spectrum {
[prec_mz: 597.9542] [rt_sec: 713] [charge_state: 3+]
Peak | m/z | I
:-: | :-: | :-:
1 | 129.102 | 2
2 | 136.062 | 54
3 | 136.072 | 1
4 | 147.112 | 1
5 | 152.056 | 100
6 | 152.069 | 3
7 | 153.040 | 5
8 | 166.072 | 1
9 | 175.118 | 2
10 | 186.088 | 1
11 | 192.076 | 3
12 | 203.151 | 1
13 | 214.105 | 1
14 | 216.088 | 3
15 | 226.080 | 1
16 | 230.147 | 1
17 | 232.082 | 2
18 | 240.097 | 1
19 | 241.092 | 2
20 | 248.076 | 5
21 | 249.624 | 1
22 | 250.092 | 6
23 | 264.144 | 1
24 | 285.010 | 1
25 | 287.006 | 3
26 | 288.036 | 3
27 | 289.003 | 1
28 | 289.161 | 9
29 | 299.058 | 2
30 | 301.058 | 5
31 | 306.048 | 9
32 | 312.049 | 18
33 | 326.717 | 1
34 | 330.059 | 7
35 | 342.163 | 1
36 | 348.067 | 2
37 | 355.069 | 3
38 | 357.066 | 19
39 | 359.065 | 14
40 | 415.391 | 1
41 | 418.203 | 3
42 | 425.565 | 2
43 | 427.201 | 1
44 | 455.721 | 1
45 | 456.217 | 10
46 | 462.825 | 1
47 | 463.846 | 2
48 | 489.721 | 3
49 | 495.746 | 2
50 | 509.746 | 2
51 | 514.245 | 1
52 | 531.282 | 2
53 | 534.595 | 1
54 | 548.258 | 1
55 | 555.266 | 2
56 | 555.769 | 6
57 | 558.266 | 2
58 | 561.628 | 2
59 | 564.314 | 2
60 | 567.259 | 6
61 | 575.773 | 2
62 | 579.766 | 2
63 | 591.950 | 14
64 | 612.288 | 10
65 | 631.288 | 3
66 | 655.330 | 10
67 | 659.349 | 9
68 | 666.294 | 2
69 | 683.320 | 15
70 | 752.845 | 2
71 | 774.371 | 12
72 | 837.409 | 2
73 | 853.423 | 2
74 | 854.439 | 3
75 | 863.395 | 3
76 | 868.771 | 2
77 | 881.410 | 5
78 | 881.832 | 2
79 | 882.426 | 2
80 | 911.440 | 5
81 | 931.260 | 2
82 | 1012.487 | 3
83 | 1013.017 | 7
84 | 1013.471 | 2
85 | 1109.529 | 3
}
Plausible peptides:
1. [Formyl]-RQGGANAPTHDQIENR (confidence 70%)
2. none of these (confidence 30%)
Peak identities:
175.118  y1
186.088  internal-GGA
214.105  b4^2+
249.624  b5^2+
289.161  y2
342.163  b7^2+
418.203  y3
427.201  b4
456.217  y7^2+
509.746  b10^2+
531.282  y4
555.266  y9^2+
567.259  b11^2+
591.950  precursor-H2O^3+
612.288  b6
631.288  b12^2+
659.349  y5
666.294  b7-NH3
683.320  b7
774.371  y6
853.423  a9
863.395  b9-H2O
881.410  b9
911.440  y7
1012.487  y8
1109.529  y9

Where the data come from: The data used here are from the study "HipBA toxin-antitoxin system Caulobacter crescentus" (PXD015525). The biological material was derived from Caulobacter vibrioides NA1000. Recorded for this sample: strain: NA1000; material: cells; genotype: wild type; time: exponential phase; medium: PYE; extract: SCX fraction, IMAC phosphopeptide enrichment. The digestion used trypsin. Spectra were recorded on Q Exactive using HCD fragmentation.